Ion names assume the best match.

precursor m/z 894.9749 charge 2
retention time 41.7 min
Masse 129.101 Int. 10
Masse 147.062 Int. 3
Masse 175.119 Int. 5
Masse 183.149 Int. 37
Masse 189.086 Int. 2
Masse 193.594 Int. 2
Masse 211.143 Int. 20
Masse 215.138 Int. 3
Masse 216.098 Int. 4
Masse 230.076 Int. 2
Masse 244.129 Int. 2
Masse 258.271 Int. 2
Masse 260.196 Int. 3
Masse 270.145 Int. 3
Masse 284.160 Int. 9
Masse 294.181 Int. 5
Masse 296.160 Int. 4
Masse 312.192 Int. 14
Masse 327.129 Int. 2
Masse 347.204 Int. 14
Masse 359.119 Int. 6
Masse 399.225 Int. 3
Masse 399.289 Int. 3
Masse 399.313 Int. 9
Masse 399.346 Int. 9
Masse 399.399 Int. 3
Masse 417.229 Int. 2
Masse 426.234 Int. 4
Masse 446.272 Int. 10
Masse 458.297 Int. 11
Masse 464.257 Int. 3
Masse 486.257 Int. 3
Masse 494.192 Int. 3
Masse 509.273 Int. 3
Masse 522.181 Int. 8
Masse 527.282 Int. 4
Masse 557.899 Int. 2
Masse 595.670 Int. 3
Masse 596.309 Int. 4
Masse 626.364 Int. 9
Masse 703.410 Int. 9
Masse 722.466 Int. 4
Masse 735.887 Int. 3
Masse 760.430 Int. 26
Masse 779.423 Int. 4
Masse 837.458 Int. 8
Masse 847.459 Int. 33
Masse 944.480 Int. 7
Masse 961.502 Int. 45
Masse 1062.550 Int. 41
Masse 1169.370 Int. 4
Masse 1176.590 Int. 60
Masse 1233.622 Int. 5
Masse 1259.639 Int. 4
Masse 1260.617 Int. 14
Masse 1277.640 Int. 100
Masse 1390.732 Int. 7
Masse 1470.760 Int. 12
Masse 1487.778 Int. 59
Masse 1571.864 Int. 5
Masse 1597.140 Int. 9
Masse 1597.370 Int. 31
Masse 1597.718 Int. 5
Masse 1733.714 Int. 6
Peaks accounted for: {"175.119": "y1", "347.204": "y3", "446.272": "y4", "703.410": "y7", "760.430": "y8", "847.459": "y9", "961.502": "y10", "1062.550": "y11", "1176.590": "y12", "1277.640": "y13", "1390.732": "y14", "1487.778": "y15", "189.086": "b2", "399.225": "b4", "944.480": "y10-NH3", "1259.639": "y13-H2O", "1260.617": "y13-NH3", "1470.760": "y15-NH3", "735.887": "y15-NH3++", "284.160": "b3-H2O", "183.149": "IP-CO internal", "211.143": "IP internal", "215.138": "IT internal", "216.098": "TN internal", "294.181": "PIT-H2O internal", "312.192": "PIT internal", "426.234": "PITN internal", "527.282": "PITNT internal"}
Suggested sequence: TSIPITNTNSGGTVVATR (confidence 0.99)
Error: -1.4 ppm; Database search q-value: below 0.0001; Organism: Schistosoma mansoni; Neutral mass: 1787.935 Da

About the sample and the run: Species: Schistosoma mansoni. Experimental condition: material: esophageal fragment of adult worm; time: adult, 45 days after mouse infection. Digestion was done with trypsin. These spectra were measured on Q Exactive HF.